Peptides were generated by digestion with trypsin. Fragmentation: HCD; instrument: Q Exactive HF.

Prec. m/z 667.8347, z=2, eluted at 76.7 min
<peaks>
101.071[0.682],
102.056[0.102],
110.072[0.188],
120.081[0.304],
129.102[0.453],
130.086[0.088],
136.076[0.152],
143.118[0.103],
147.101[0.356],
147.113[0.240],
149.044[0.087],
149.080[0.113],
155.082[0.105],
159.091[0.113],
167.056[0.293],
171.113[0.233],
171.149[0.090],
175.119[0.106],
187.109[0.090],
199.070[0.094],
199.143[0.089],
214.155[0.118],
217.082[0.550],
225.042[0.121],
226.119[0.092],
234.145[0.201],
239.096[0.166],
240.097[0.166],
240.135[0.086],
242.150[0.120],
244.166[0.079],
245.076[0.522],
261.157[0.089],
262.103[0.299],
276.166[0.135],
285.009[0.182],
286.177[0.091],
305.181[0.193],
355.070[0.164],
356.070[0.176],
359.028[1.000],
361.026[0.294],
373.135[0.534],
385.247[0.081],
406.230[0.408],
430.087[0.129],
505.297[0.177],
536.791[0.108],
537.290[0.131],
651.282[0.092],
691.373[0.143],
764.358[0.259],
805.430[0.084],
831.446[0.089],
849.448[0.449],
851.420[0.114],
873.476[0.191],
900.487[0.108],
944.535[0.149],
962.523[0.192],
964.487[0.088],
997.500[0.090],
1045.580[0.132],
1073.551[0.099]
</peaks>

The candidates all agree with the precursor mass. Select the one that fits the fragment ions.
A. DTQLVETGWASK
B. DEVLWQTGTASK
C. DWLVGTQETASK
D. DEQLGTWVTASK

D, i.e. DEQLGTWVTASK. b and y ions that find a matching peak: 4 for A, 5 for B, 4 for C and 10 for D.

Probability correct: 99%
Interpreted peaks: Imm-Q 101.071, Imm-E 102.056, y1-H2O 129.102, y1-NH3 130.086, y1 147.113, Imm-W 159.091, a2 217.082, y2 234.145, b2 245.076, y3 305.181, b3 373.135, y4 406.230, y5 505.297, y10-H2O 2+ 536.791, y10-H2O 2+ isotope 537.290, y6 691.373, y8 849.448, y9 962.523, y10-NH3 1073.551